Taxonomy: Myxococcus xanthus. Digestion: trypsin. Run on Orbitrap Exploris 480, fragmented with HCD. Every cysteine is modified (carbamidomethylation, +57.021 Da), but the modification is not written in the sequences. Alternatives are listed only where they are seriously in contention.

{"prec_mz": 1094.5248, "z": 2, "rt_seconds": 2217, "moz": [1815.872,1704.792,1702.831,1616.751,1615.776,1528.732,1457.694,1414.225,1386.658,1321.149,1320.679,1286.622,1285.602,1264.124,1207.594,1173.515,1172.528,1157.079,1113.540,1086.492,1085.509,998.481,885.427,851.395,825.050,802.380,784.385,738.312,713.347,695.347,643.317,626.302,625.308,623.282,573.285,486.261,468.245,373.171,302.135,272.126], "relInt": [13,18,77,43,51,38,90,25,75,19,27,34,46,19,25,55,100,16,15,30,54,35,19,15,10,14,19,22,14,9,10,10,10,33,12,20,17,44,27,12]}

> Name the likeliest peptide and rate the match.
  TAEALSSAATLSSFLDTTMDR (firm)

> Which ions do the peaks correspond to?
{"y5": 623.28, "y6 +D": 738.31, "y7 +L": 851.40, "y8 +F": 998.48, "y9 +S": 1085.51, "y10 +S": 1172.53, "y11 +L": 1285.60, "y11(2+)": 643.32, "y12 +T": 1386.66, "y13 +A": 1457.69, "y14 +A": 1528.73, "y15 +S": 1615.78, "y17 +LS": 1815.87, "b3 +TAE": 302.14, "b4 +A": 373.17, "b5 +L": 486.26, "b6 +S": 573.29, "b9 +SAA": 802.38, "b5-H2O": 468.25, "b8-H2O": 713.35, "b9-H2O": 784.39, "b10-H2O": 885.43, "internal-AEA": 272.13}

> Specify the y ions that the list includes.
y5, y6, y7, y8, y9, y10, y11, y12, y13, y14, y15 and y17.

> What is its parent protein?
FHA/GAF domain protein (MXAN_6571, Q1CY30), residues 178 to 198.

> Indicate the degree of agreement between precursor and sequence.
The error is -0.7 ppm, given a calculated m/z of 1094.5255.

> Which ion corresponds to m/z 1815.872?
The ion y17 gives the peak at m/z 1815.872; it corresponds to the last 17 residues (LSSAATLSSFLDTTMDR), charge 1+.